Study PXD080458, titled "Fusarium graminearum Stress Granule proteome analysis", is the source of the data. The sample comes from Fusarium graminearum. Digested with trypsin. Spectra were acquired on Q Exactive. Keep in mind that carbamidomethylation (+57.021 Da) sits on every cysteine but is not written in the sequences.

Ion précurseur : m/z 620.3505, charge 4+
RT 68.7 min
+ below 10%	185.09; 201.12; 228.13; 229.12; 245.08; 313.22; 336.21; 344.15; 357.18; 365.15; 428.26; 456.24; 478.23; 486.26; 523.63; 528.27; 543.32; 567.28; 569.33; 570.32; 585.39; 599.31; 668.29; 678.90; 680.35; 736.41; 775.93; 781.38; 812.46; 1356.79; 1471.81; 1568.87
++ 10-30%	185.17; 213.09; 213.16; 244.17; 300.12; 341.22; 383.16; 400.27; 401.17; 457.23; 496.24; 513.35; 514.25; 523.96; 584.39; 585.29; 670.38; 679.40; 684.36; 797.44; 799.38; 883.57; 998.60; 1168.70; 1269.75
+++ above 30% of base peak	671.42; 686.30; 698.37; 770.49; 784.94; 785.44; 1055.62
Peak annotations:
244.17	y2
400.27	y3
513.35	y4
584.39	y5
671.42	y6
336.21	y6^2+
770.49	y7
883.57	y8
998.60	y9
1055.62	y10
1168.70	y11
1269.75	y12
1356.79	y13
678.90	y13^2+
1471.81	y14
736.41	y14^2+
1568.87	y15
784.94	y15^2+
523.63	y15^3+
213.16	b2
457.23	b4
570.32	b5
698.37	b7
797.44	b8
670.38	y13-NH3^2+
775.93	y15-H2O^2+
185.17	a2
185.09	internal PD-CO
201.12	internal VE-CO
213.09	internal PD
228.13	internal AGV
229.12	internal VE
245.08	internal ED
300.12	internal PDS
341.22	internal IAGV
344.15	internal VED
357.18	internal DIAG
401.17	internal PDST
514.25	internal PDSTI
523.96	y15^3+ 13C
679.40	y13^2+ 13C
785.44	y15^2+ 13C
Possible peptides:
1. IVEDIAGVIPDSTIGDLVSAIRPK (confidence 99%)
Molecular formula: C110H188N28O36; Monoisotopic mass: 2477.3741 Da; Mass error: -0.5 ppm; From protein: Replication factor C subunit 2 (FUG_LOCUS257669, A0A2H3G6U9); Taxon: Gibberella zeae; Neutral mass: 2477.373 Da; Residues the ladder does not order: I1-V2, E3-D4, A6-G7, P23-K24